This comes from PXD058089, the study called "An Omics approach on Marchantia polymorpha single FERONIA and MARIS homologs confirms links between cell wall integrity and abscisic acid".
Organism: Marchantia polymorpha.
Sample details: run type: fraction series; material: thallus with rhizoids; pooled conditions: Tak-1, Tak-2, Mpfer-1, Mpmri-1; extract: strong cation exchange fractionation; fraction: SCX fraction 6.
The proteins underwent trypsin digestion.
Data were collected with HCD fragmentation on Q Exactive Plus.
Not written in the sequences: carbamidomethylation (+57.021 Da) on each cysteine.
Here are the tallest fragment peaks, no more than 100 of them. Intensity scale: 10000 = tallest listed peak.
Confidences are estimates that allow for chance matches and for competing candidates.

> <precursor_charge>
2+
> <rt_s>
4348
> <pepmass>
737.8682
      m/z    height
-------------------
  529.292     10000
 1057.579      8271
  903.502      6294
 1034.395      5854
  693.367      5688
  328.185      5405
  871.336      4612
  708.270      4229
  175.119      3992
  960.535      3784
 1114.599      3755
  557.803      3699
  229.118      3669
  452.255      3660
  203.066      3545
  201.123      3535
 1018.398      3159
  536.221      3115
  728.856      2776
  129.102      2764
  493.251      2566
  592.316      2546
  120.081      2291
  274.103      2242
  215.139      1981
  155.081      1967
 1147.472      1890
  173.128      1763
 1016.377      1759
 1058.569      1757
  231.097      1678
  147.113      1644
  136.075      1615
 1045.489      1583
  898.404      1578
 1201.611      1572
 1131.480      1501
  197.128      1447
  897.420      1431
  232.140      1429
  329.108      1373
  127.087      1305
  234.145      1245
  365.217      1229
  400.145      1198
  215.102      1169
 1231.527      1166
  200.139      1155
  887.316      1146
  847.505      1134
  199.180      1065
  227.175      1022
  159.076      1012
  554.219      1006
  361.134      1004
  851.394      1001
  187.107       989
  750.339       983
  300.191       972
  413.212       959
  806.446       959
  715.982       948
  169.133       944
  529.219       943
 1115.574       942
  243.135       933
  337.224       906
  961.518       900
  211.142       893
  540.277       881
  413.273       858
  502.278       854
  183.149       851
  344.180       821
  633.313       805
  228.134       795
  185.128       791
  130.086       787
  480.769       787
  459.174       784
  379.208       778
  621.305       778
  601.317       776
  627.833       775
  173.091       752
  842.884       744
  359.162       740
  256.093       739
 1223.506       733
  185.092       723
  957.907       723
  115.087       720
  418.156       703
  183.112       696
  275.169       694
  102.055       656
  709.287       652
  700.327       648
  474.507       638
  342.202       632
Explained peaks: y1 at 175.119; y2 at 232.140; y3 at 379.208; y4 at 493.251; y5 at 592.316; y6 at 693.367; y7 at 806.446; y8 at 903.502; y8²⁺ at 452.255; y9²⁺ at 480.769; y10 at 1057.579; y10²⁺ at 529.292; y11 at 1114.599; y11²⁺ at 557.803; y12²⁺ at 601.317; b2 at 203.066; b3 at 274.103; b4 at 361.134; b5 at 418.156; y13-H2O²⁺ at 627.833; b3-H2O at 256.093; b5-H2O at 400.145; b7-H2O at 554.219; precursor-H2O²⁺ at 728.856; int. GP-CO at 127.087; int. GP at 155.081; int. AS at 159.076; int. TV-CO at 173.128; int. TV-H2O at 183.112; int. PI-CO at 183.149; int. IT-H2O at 197.128; int. TV at 201.123; int. PI at 211.142; int. IT at 215.139; int. PGPI at 365.217; F immonium at 120.081
Peptide: SDASGPGPITVNFGR
Reliability: 0.99
PTMs: none; Formula: C63H99N19O22; Monoisotopic mass: 1473.7212 Da; Precursor mass error: +0.4 ppm; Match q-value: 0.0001; Residues whose order the peaks leave open: S1-D2